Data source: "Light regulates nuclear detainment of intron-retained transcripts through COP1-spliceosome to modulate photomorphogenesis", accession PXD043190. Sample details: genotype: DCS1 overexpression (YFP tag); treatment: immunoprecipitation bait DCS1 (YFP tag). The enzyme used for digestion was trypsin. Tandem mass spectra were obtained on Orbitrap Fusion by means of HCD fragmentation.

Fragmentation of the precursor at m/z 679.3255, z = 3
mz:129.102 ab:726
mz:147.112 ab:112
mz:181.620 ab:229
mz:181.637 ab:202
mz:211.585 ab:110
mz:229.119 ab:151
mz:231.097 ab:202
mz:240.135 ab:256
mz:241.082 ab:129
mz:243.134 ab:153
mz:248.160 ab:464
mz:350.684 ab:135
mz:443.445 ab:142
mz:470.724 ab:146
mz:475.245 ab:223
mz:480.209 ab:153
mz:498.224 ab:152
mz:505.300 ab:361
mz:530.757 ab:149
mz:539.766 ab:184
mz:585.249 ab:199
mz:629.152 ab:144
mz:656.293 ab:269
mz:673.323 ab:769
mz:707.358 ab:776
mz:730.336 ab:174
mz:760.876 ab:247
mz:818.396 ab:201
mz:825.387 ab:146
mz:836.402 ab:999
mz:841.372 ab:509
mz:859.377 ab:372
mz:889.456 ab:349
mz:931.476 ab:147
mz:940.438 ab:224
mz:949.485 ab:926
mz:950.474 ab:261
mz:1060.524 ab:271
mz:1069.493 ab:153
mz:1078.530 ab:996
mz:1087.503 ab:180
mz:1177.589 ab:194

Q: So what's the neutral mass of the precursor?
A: Neutral mass = 3 × (m/z − 1.00728) = 2034.955 Da.

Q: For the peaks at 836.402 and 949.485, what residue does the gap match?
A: The match is leucine or isoleucine (L/I): gap 113.083, residue mass 113.084.

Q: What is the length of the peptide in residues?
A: 18 amino acid residues.

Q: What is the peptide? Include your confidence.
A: EEKESAGQVELESDKETK (prob. 99%)

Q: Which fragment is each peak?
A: 147.11 -> y1, 248.16 -> y2, 505.30 -> y4, 707.36 -> y6, 836.40 -> y7, 949.49 -> y8, 475.25 -> y8^2, 1078.53 -> y9, 539.77 -> y9^2, 1177.59 -> y10, 760.88 -> y14^2, 825.39 -> y15^2, 889.46 -> y16^2, 859.38 -> b8, 1087.50 -> b10, 129.10 -> y1-H2O, 818.40 -> y7-H2O, 931.48 -> y8-H2O, 1060.52 -> y9-H2O, 530.76 -> y9-H2O^2, 241.08 -> b2-H2O, 498.22 -> b4-H2O, 585.25 -> b5-H2O, 656.29 -> b6-H2O, 841.37 -> b8-H2O, 940.44 -> b9-H2O, 470.72 -> b9-H2O^2, 1069.49 -> b10-H2O, 231.10 -> a2, 673.32 -> precursor-H2O^3, 229.12 -> int. VE, 243.13 -> int. EL

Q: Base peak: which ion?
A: At m/z 836.402 the ion is y7, which denotes the last 7 residues (ESDKETK), charge 1+.